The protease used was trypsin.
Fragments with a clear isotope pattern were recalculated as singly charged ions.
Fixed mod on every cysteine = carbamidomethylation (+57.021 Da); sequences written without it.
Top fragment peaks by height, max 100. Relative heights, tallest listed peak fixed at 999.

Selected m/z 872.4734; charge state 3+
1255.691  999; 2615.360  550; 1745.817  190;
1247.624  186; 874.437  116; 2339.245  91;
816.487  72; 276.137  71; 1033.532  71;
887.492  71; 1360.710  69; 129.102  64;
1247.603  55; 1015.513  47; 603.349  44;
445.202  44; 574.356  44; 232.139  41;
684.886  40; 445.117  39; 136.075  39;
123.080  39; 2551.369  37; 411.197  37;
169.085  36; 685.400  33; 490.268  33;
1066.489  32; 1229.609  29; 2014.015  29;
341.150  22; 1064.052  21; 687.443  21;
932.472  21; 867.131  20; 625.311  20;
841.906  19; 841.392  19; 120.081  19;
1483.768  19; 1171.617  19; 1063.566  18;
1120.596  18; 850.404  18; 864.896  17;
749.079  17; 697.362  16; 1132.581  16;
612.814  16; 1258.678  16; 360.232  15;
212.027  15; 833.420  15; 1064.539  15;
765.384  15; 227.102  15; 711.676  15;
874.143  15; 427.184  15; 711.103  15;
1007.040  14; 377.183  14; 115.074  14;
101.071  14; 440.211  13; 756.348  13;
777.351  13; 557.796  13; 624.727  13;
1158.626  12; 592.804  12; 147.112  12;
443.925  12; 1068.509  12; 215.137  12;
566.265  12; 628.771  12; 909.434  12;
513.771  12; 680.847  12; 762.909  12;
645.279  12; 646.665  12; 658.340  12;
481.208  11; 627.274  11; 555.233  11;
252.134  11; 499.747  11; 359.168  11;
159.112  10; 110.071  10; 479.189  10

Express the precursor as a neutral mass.
(m/z − 1.00728) × 3 = 2614.398 Da.

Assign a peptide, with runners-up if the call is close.
1) M(ox)KTILSNQTVDIPENVEITLKGR, 0.99

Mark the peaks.
y11 (1255.691), b11 (1247.624), y7 (816.487), b2 (276.137), b9 (1033.532), b12 (1360.710), b9-H2O (1015.513), b5 (603.349), y5 (574.356), y2 (232.139), y12²⁺ (684.886), b4 (490.268), b11-H2O (1229.609), y6 (687.443), b8 (932.472), b15-H2O²⁺ (841.906), y19²⁺ (1063.566), b10 (1132.581), y3 (360.232), internal-PE (227.102), y18²⁺ (1007.040), b3 (377.183), immonium Q (101.071), internal-PENV (440.211), b10-H2O²⁺ (557.796), y10 (1158.626), internal-TI (215.137), b12²⁺ (680.847), b3-H2O (359.168)

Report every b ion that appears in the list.
b2, b3, b4, b5, b8, b9, b10, b11 and b12.

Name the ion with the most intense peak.
mz=1255.691; ion=y11; description=the last 11 residues (PENVEITLKGR), charge 1+

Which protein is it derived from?
Large ribosomal subunit protein uL6 (Rpl9, P51410, Mus musculus), residues 1 to 23; the same sequence is also encoded elsewhere (other genes: 1).

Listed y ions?
y2, y3, y5, y6, y7, y10, y11, y12, y18 and y19.